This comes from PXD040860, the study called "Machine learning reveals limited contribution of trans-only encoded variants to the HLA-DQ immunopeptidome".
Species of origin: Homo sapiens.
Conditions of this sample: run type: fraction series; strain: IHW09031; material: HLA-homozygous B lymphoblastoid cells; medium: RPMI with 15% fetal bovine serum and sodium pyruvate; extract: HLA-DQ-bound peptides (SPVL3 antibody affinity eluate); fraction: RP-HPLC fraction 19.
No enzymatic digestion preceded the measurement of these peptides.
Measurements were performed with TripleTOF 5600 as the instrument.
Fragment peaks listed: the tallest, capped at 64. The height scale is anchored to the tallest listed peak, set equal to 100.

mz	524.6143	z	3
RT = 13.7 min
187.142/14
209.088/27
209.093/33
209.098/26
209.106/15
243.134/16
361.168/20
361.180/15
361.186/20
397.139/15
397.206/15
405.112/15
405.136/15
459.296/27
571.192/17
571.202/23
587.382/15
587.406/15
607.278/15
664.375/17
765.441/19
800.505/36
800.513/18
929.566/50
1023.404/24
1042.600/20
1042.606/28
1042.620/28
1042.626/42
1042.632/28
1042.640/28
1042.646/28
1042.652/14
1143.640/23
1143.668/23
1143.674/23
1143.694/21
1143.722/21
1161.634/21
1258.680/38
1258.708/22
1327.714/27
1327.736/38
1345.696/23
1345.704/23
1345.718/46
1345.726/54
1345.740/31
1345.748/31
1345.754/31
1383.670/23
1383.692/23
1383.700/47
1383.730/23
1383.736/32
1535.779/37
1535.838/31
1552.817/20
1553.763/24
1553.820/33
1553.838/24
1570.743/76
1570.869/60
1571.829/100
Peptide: EPSDTIENVKAKIQ
Probability correct: 0.99
Modifications: none; Formula: C67H114N18O25; Theoretical neutral mass: 1570.8203 Da; Precursor error: +0.5 ppm; Share of listed intensity explained: 26%; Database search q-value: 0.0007; Observed mass: 1570.821 Da; Order taken from the database: E1-P2, N8-V9, A11-Q14
Fragment assignments:
209.093	b2-H2O
243.134	y2-NH3
459.296	y4
587.382	y5
664.375	y12-H2O 2+
800.505	y7
929.566	y8
1042.626	y9
1143.674	y10
1258.708	y11
1327.714	y12-H2O
1345.726	y12
1571.829	precursor